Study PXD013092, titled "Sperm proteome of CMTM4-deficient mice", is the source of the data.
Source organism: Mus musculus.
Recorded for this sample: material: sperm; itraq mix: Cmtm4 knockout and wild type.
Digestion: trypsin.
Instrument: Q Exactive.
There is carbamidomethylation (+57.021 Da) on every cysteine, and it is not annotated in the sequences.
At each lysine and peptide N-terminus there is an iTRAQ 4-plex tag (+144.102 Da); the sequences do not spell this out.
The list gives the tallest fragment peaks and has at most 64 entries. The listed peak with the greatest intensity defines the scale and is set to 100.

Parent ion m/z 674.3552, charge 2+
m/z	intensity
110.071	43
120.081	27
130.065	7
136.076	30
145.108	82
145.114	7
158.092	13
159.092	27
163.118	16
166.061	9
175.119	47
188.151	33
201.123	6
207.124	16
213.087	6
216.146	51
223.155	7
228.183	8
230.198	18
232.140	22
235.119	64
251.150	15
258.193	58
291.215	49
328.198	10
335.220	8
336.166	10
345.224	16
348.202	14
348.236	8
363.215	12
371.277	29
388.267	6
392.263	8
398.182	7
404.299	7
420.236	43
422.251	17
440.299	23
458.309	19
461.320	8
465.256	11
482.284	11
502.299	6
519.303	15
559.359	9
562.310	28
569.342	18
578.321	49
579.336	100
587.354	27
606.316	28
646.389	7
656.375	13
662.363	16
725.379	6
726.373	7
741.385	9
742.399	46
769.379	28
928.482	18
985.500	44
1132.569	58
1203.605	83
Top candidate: AFGWYPHLGR (confidence 0.99)
Mods: only the fixed ones
Calculated monoisotopic mass: 1346.7006 Da
Precursor error: -3.5 ppm
Intensity explained: 66%
Bonds covered: 9 of 9
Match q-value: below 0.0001
Protein match: Lactadherin (Mfge8, P21956)
Protein positions: 337-346
Protein's organism: Mus musculus
Observed mass: 1346.696 Da
Order not fixed by the main ion series: none
Fragment matches: 110.071: immonium H, 120.081: immonium F, 136.076: immonium Y, 145.108: cleaved tag, 158.092: y1-17, 159.092: immonium W, 175.119: y1, 188.151: a1, 207.124: int(PH-28), 216.146: b1, 223.155: int(HL-28), 232.140: y2, 235.119: int(PH), 251.150: int(HL), 328.198: y3-17, 335.220: a2, 345.224: y3, 348.202: int(PHL), 363.215: b2, 398.182: int(YPH), 420.236: b3, 465.256: y4-17, 482.284: y4, 562.310: y5-17, 578.321: a4, 579.336: y5, 606.316: b4, 725.379: y6-17, 741.385: a5, 742.399: y6, 769.379: b5, 928.482: y7, 985.500: y8, 1132.569: y9